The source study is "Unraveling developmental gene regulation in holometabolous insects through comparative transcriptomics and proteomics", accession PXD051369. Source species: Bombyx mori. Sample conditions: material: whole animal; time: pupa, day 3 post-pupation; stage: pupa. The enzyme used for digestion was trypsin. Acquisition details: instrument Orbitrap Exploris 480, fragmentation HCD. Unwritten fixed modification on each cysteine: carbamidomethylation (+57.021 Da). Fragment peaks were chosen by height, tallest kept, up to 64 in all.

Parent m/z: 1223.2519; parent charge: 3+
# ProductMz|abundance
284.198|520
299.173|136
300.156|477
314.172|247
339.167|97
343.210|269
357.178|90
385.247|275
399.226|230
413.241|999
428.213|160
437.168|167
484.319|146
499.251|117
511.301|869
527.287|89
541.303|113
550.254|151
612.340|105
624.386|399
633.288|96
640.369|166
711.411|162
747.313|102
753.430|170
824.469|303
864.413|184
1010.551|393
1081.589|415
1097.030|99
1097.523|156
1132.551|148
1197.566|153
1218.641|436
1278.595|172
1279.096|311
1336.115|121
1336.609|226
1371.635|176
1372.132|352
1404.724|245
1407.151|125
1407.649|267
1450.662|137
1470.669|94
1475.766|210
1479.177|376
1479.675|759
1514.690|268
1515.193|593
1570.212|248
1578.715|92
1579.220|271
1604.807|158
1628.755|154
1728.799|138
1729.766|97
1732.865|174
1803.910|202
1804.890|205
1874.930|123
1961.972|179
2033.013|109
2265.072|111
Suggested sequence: VIAEVQAGSAADYEACASAAQEAWHAWAELPAPAR, secure, 99%
Modified residues: only the fixed ones; Theoretical neutral mass: 3666.7161 Da; Share of listed intensity explained: 85%; Backbone bonds with an ion: 28 of 34; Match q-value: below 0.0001; Protein match: aldehyde dehydrogenase (NAD(+)) (A0A8R1WMM3); Location: 70-104; Species: Bombyx mori; Observed mass: 3666.734 Da; Stretches of unproven order: V1-A3, Y13-E14, P31-A32, P33-R35
Labelled peaks: y3 (343.210), y5 (511.301), y6 (624.386), y7 (753.430), y8 (824.469), y9 (1010.551), y10 (1081.589), y10++ (541.303), y11 (1218.641), y12 (1404.724), y13 (1475.766), y14 (1604.807), y15 (1732.865), y16 (1803.910), y17 (1874.930), y18 (1961.972), y19 (2033.013), y20++ (1097.030), y21++ (1132.551), y23++ (1278.595), y24++ (1336.115), y25++ (1371.635), y26++ (1407.151), y27++ (1450.662), y28++ (1479.177), y29++ (1514.690), y30++ (1578.715), b3 (284.198), b4 (413.241), b6 (640.369), b7 (711.411), b30++ (1579.220), y28-NH3++ (1470.669), b30-H2O++ (1570.212), a4 (385.247), int VQA (299.173), int AEV (300.156), int IAE (314.172), int EVQ-H2O (339.167), int EVQ (357.178), int AEVQ (428.213), y20++ isotope (1097.523), y23++ isotope (1279.096), y24++ isotope (1336.609), y25++ isotope (1372.132), y26++ isotope (1407.649), y28++ isotope (1479.675), y29++ isotope (1515.193)